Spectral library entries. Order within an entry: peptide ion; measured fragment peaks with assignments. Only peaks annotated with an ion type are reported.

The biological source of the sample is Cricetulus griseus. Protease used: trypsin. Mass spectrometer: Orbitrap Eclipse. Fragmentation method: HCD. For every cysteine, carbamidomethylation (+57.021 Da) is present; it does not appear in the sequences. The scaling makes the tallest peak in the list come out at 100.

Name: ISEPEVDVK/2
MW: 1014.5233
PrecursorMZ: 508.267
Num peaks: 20
129.102 74 y1-H2O
130.085 17 y1-NH3
147.112 37 y1
173.128 31 a2
183.112 36 b2-H2O
201.123 33 b2
246.180 24 y2
312.155 20 b3-H2O
326.170 11 int(PEV)
343.689 13 y6²⁺
361.207 17 y3
441.198 30 int(PEVD)
460.274 11 y4
540.267 19 int(PEVDV)
571.306 8 y5-H2O
589.314 7 y5
686.369 100 y6
797.405 13 y7-H2O
815.408 24 y7
902.443 79 y8
Reliability: 99%

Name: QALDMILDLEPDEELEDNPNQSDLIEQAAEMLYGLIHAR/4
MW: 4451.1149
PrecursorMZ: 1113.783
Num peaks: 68
313.188 11 b3
340.161 9 int(PNQ)
342.129 28 int(EPD)
342.204 6 int(ILD)
358.160 6 int(DLE)
360.159 8 int(LDM)
374.120 5 int(DEE)
383.215 29 y3
410.205 7 b4-H2O
411.187 25 b4-NH3
428.213 13 b4
431.196 7 int(ALDM)
471.171 47 int(EPDE)
471.245 5 int(LDLE)
473.242 8 int(LDMI)
496.298 20 y4
542.223 33 b5-NH3
559.254 24 b5
609.379 7 y5
637.333 6 y11²⁺
644.342 6 a6
654.326 6 b6-H2O
655.308 27 b6-NH3
666.403 48 y6
672.335 37 b6
713.296 21 int(PDEELE)
768.390 17 b7-NH3
785.419 16 b7
790.406 19 y21³⁺
801.403 12 y14²⁺
829.475 45 y7
882.440 14 b8-H2O
900.448 37 b8
914.477 6 y16²⁺
972.010 5 y17²⁺
995.514 5 b9-H2O
996.508 6 b9-NH3
1013.536 21 b9
1015.525 18 y18²⁺
1073.596 22 y9
1079.550 12 y19²⁺
1104.192 8 y29³⁺
1104.529 19 y29³⁺ 13C
1124.566 14 b10-H2O
1136.576 12 y20²⁺
1142.571 42 b10
1176.581 10 y21-NH3²⁺
1185.101 100 y21²⁺
1202.636 21 y10
1242.120 20 y22²⁺
1273.668 29 y11
1291.130 9 y23-NH3²⁺
1299.637 22 y23²⁺
1344.709 21 y12
1355.151 5 y24-H2O²⁺
1355.649 14 y24-NH3²⁺
1364.160 19 y24²⁺
1420.695 10 y25²⁺
1472.761 14 y13
1476.709 5 y26-NH3²⁺
1601.810 26 y14
1612.742 10 b14
1647.256 12 y29-NH3²⁺
1655.759 10 y29²⁺
1656.269 23 y29²⁺ 13C
1714.883 9 y15
1827.949 6 y16
2030.003 5 y18
Reliability: 99%

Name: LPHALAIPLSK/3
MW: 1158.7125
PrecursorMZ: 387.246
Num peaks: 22
129.102 24 y1-H2O
130.086 7 y1-NH3
147.112 18 y1
183.149 30 a2
209.103 8 int(HA)
211.145 15 b2
216.134 11 y2-H2O
222.644 77 y4²⁺
234.144 58 y2
235.119 16 int(PH)
298.174 11 int(PLS)
306.154 8 int(PHA)
347.226 30 y3
393.226 13 int(HALA)
419.240 24 b4
426.274 7 y4-H2O
444.280 100 y4
475.298 7 y9²⁺
523.822 10 y10²⁺
532.321 10 b5
575.368 17 a6
603.357 97 b6
Reliability: 90%

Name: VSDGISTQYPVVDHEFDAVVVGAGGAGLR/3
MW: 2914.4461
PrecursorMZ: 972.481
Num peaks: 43
260.087 9 int(SDG)
284.122 5 b3-H2O
286.136 6 int(DGI)
317.144 5 int(STQ)
341.140 5 b4-H2O
359.157 20 b4
373.169 15 int(SDGI)
444.244 26 a5
454.232 6 b5-H2O
472.235 8 b5
530.302 9 y6
601.342 7 y7
658.361 47 y8
677.327 8 int(PVVDHE)
757.430 35 y9
777.895 8 y16²⁺
856.508 30 y10
884.947 5 y18²⁺
945.413 5 b17²⁺
955.564 8 y11
983.013 51 y20²⁺
1026.596 20 y12
1064.551 32 y21²⁺
1119.557 7 y22-H2O²⁺
1120.056 11 y22-NH3²⁺
1128.561 10 y22²⁺
1129.544 5 b21²⁺
1141.606 14 y13
1170.564 5 y23-NH3²⁺
1179.090 25 y23²⁺
1213.593 11 b24-NH3²⁺
1222.089 8 b24²⁺
1222.605 100 y24²⁺
1279.138 5 y25²⁺
1288.679 16 y14
1307.655 8 y26²⁺
1356.678 6 y27-NH3²⁺
1365.186 8 y27²⁺
1408.707 6 y28²⁺
1417.736 10 y15
1554.790 8 y16
1669.822 12 y17
1965.045 7 y20
Reliability: 99%